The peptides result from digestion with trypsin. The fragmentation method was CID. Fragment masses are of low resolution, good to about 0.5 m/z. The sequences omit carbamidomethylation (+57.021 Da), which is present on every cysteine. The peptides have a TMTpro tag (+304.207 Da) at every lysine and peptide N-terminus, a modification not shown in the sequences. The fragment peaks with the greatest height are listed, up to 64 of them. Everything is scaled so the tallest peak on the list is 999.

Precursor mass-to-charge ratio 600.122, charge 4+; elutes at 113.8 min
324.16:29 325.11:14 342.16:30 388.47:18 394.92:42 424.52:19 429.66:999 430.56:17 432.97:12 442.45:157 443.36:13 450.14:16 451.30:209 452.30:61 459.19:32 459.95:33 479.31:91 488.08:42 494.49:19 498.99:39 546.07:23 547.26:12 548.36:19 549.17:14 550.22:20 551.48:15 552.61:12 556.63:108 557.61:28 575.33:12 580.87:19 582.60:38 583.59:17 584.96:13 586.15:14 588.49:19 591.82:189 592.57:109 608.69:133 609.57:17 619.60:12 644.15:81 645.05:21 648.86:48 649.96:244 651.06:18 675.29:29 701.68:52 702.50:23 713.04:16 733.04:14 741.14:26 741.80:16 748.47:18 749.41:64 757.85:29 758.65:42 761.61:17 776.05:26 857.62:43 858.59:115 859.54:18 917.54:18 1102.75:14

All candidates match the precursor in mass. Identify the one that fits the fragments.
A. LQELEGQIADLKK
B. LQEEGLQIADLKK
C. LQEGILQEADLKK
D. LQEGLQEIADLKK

Best fit: A
Matched b and y ions stand at 15 for A, 12 for B, 9 for C and 13 for D.

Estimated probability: 99%
Peaks accounted for:
  451.30 y1 +K
  442.45 y2²⁺ +K
  498.99 y3²⁺ +L
  556.63 y4²⁺ +D
  591.82 y5²⁺ +A
  741.14 y8²⁺ +GQI
  675.29 b3 +LQE
  608.69 b8²⁺
  644.15 b9²⁺ +A
  429.66 b9³⁺
  701.68 b10²⁺ +D
  757.85 b11²⁺ +L
  452.30 y1 iso1